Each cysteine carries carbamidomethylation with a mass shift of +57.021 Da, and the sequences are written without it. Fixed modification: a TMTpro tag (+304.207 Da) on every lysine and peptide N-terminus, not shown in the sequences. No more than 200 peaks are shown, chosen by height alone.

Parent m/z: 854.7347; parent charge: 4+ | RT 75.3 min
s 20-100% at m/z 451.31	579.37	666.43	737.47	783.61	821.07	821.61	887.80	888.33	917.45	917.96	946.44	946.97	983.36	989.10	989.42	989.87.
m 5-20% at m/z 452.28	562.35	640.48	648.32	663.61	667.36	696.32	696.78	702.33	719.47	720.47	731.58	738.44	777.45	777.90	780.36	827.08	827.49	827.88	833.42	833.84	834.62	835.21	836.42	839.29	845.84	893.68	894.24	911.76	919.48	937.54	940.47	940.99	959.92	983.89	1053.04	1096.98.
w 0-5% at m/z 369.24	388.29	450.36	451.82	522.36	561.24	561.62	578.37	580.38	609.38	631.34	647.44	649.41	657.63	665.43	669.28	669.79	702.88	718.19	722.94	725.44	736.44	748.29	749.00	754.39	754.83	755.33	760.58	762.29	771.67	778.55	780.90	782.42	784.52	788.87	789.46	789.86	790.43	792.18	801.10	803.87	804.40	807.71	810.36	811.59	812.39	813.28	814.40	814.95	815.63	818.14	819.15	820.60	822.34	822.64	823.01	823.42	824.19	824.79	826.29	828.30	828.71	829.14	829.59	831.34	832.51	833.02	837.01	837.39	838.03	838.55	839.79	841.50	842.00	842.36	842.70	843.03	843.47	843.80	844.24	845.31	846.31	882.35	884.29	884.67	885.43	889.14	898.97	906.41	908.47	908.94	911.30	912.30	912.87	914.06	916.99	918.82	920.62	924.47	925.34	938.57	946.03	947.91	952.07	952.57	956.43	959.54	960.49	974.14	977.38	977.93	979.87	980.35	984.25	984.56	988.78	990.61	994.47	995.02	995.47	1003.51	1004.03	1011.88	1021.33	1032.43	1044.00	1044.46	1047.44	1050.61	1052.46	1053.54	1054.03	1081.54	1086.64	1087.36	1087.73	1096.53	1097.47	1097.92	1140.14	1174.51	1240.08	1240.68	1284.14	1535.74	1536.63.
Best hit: KLHLGSSLDSSNASVSSSLSLASQK
Probability: 99%
Not ruled out: nothing close
Formula: C128[13C]21H254N34[15N]6O49
Calculated monoisotopic mass: 3414.9140 Da
Matched intensity: 28%
Bonds covered: 4 of 24
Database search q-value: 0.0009
Protein match: Calcium/calmodulin-dependent protein kinase type 1D (CAMK1D, Q8IU85)
Stretches of unproven order: K1-L19, S20-A22
Labelled peaks: y1 (451.31), y2 (579.37), y2 M+1 (580.38), y3 (666.43), y3 M+1 (667.36), y4-H2O (719.47), y4 or b1 (737.47), b19 3+ (827.08), y24 3+ or b21 3+ (894.24), b22 3+ (917.96), y6 (937.54), y6 M+1 (938.57), b23 3+ (946.97), b24 3+ (989.42)

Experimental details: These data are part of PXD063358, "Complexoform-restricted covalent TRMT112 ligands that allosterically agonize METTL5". Sample organism: Homo sapiens. Chemical proteomic (activity-based protein profiling) study of bicyclopyrrolidine acrylamide stereoprobes to find proteins they engage stereoselectively in human cancer cells, leading to a TRMT112 ligand that acts only in the METTL5 complex. These runs are fractions of one TMT multiplex from protein-directed ABPP in Ramos cells pretreated with non-alkyne competitors or DMSO and then with stereomatched alkyne probes. Recorded for this sample: strain: Ramos; material: cells; extract: streptavidin enrichment of probe-labelled proteins (protein-directed ABPP); method: TMT multiplex, MS3, Orbitrap; multiplexed conditions: DMSO or competitors FWG-1A, FWG-1B, FWG-2A, FWG-2B (50 µM, 3 h) followed by alkyne probes FWG-3A, FWG-3B, FWG-4A, FWG-4B (10 µM, 1 h); fraction: 10. Digestion was done with trypsin. MS2 fragmentation method: CID. Fragment tolerance: 0.5 m/z.